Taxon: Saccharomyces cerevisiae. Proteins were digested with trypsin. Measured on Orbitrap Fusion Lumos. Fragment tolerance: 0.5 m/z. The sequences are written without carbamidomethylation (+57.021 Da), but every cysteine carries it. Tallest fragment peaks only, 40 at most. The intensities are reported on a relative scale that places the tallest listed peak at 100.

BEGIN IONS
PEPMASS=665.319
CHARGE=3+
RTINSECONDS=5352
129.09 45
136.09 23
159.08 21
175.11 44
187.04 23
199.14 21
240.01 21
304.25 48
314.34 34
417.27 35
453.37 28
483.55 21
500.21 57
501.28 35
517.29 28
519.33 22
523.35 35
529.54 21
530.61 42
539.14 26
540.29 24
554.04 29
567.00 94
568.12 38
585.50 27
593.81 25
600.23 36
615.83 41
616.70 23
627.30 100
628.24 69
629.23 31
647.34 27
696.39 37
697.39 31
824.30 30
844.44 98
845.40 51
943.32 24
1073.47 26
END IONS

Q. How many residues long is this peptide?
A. The peptide has 16 residues.

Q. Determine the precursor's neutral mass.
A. (m/z − 1.00728) × 3 = 1992.935 Da.

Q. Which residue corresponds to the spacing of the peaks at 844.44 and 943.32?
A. Subtraction gives 98.88, which matches the residue mass of valine (V) (99.07).

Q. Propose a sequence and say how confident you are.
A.
#1 RLDDQTDVEQS[+79.9663]PLLER 99%

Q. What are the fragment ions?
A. 129.09 -> a1, 136.09 -> b2^2, 175.11 -> y1, 304.25 -> y2, 417.27 -> y3, 500.21 -> b4, 517.29 -> y8-H2O^2, 530.61 -> y4, 627.30 -> y5, 696.39 -> y6-H3PO4, 844.44 -> b7, 845.40 -> b7 isotope, 943.32 -> b8

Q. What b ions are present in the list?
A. b2, b4, b7 and b8.

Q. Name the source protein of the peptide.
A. Probable transporter MCH1 (MCH1, Q07376), residues 245 to 260.

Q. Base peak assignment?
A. The signal at m/z 627.30 corresponds to y5, namely the last 5 residues (PLLER), charge 1+.

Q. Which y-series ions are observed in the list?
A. y1, y2, y3, y4 and y5.